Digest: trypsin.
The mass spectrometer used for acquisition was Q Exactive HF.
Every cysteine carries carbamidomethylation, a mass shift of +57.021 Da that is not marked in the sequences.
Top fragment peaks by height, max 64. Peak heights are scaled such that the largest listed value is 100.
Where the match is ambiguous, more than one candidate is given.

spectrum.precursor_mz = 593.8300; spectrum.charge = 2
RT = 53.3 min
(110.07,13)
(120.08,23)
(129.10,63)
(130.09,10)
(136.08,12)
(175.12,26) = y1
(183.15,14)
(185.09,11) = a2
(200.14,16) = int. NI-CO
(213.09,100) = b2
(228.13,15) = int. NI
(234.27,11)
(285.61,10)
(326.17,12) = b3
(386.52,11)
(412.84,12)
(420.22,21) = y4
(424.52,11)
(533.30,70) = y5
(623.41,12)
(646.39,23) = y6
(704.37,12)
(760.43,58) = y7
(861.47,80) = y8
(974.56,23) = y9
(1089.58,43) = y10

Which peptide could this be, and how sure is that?
PDLTNILASSR, 99%

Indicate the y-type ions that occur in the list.
y1, y4, y5, y6, y7, y8, y9 and y10.